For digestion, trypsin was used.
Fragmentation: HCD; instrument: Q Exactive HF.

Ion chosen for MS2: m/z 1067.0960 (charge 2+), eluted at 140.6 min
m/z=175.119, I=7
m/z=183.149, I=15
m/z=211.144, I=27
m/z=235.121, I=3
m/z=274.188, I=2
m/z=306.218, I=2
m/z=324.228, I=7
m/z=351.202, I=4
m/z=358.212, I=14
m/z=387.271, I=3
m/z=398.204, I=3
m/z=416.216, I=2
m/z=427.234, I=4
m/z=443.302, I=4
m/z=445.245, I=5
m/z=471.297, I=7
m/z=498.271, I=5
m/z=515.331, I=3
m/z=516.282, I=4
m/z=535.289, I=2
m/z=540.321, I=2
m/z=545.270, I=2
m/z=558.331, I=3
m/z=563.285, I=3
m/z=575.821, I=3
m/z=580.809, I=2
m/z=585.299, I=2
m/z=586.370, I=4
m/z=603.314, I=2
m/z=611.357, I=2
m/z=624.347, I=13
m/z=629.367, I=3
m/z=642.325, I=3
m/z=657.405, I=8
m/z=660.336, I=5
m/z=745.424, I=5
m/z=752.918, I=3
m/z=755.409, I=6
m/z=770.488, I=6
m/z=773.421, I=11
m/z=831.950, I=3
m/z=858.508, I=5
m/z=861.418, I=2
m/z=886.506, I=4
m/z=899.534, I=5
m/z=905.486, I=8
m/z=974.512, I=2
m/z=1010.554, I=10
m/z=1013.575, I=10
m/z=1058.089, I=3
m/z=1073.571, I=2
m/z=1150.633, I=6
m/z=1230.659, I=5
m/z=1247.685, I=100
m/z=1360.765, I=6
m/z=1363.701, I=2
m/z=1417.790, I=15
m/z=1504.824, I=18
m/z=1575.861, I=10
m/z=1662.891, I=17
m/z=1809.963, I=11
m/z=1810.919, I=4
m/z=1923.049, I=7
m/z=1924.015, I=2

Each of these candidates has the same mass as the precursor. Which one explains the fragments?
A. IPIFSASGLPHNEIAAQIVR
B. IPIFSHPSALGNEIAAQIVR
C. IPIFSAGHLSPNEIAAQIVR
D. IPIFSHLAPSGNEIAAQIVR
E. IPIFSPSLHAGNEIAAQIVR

The answer is A.

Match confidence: very high
Peaks accounted for:
* 175.119 = y1
* 183.149 = a2
* 211.144 = b2
* 235.121 = internal-PH
* 274.188 = y2
* 306.218 = b3-18
* 324.228 = b3
* 358.212 = internal-PIF
* 387.271 = y3
* 443.302 = a4
* 445.245 = internal-PIFS
* 471.297 = b4
* 515.331 = y4
* 516.282 = internal-PIFSA
* 540.321 = b5-18
* 558.331 = b5
* 575.821 = y10^2
* 586.370 = y5
* 603.314 = internal-PIFSAS
* 611.357 = b6-18
* 624.347 = y11^2
* 629.367 = b6
* 657.405 = y6
* 745.424 = a8
* 752.918 = y14^2
* 755.409 = b8-18
* 770.488 = y7
* 773.421 = b8
* 831.950 = y16^2
* 858.508 = a9
* 886.506 = b9
* 899.534 = y8
* 905.486 = y17^2
* 1010.554 = y19^2
* 1013.575 = y9
* 1058.089 = precursor-18^2
* 1150.633 = y10
* 1230.659 = y11-17
* 1247.685 = y11
* 1360.765 = y12
* 1363.701 = b13
* 1417.790 = y13
* 1504.824 = y14
* 1575.861 = y15
* 1662.891 = y16
* 1809.963 = y17
* 1923.049 = y18